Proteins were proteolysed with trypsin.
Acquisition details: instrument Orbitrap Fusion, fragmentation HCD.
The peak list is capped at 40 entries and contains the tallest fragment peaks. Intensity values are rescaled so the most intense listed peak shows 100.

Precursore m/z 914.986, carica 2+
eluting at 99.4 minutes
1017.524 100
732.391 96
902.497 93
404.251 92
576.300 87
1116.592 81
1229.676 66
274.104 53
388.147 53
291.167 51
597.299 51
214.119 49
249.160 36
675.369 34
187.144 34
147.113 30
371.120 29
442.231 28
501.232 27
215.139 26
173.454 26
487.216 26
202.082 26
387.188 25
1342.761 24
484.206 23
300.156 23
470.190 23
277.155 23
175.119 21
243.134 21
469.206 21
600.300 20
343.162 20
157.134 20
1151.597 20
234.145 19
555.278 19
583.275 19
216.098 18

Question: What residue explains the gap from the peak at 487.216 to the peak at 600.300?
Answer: The two peaks differ by 113.084; this matches leucine or isoleucine (L/I), residue mass 113.084.

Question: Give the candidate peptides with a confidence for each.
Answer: VNSGEILVDGLGVGDIGSK, probability 0.99

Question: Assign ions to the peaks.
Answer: 147.11 [y1+], 202.08 [internal NS], 214.12 [b2+], 215.14 [internal EI-CO], 234.15 [y2+], 243.13 [internal EI], 274.10 [internal SGE], 291.17 [y3+], 300.16 [internal GEI], 343.16 [internal DGLG], 387.19 [internal SGEI], 388.15 [internal NSGE], 404.25 [y4+], 469.21 [b5-H2O+], 470.19 [b5-NH3+], 487.22 [b5+], 576.30 [y6+], 583.28 [b6-NH3+], 600.30 [b6+], 675.37 [y7+], 732.39 [y8+], 902.50 [y10+], 1017.52 [y11+], 1116.59 [y12+], 1229.68 [y13+], 1342.76 [y14+]

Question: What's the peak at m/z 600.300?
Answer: That's b6+ at m/z 600.300, in other words the first 6 residues (VNSGEI), charge 1+.